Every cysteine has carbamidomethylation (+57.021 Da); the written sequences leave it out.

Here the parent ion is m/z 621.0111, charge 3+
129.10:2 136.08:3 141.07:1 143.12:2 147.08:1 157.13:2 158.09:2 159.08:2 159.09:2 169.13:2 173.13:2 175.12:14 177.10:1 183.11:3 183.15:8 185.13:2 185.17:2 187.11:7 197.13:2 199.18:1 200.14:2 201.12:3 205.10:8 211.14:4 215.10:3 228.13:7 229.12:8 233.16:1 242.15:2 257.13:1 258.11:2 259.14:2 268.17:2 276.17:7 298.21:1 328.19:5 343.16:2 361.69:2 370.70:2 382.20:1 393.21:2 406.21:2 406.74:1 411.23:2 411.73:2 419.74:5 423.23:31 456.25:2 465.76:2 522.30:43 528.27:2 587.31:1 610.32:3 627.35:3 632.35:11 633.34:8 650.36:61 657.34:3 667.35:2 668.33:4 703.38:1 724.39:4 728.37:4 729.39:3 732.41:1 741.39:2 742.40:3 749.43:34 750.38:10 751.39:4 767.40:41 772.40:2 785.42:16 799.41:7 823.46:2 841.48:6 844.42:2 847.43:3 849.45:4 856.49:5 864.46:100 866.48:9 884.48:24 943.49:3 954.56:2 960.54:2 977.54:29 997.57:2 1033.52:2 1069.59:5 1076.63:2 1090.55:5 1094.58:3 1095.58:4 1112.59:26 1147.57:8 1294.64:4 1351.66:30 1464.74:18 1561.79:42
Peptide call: VPTGTK[+43.0058]GTVIDVQVFTR
Est. probability: 0.80
Other possibilities: [+43.0058]-VPTGTKGTVIDVQVFTR (0.05)
Too few site-determining ions to place the modification firmly.
From protein: DNA-directed RNA polymerase subunit beta (rpoB, Q51561) | Protein's organism: Pseudomonas aeruginosa | Precursor neutral mass: 1860.011 Da
Explained peaks for the leading candidate: [(141.07, "int TG-H2O"), (158.09, "y1-NH3"), (159.08, "int TG"), (169.13, "a2"), (173.13, "int TV-CO"), (175.12, "y1"), (183.11, "int TV-H2O"), (187.11, "int DV-CO"), (197.13, "b2"), (200.14, "int VQ-CO"), (201.12, "int TV"), (215.10, "int DV"), (228.13, "int VQ"), (229.12, "int ID"), (259.14, "y2-NH3"), (276.17, "y2"), (328.19, "int VID"), (343.16, "int DVQ"), (393.21, "b8++"), (406.21, "y3-NH3"), (423.23, "y3"), (456.25, "b5"), (522.30, "y4"), (610.32, "b6-NH3"), (627.35, "b6"), (632.35, "y5-H2O"), (633.34, "y5-NH3"), (650.36, "y5"), (667.35, "b7-NH3"), (732.41, "y6-NH3"), (749.43, "y6"), (767.40, "b8-H2O"), (785.42, "b8"), (847.43, "y7-NH3"), (856.49, "a9"), (864.46, "y7"), (866.48, "b9-H2O"), (884.48, "b9"), (977.54, "y8"), (997.57, "b10"), (1094.58, "b11-H2O"), (1095.58, "b11-NH3"), (1112.59, "b11")]

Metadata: Source organism: Pseudomonas aeruginosa BWHPSA046. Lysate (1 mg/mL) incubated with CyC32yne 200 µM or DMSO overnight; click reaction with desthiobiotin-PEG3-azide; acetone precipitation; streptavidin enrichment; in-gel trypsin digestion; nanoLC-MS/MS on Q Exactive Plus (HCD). Conditions of this sample: strain: PAO1; material: total cell lysate; extract: streptavidin enrichment of desthiobiotin-clicked proteins. Protein digestion was performed with trypsin. For these measurements the instrument was Q Exactive Plus. Fragment peaks have been charge-reduced to 1+ wherever their charge could be determined.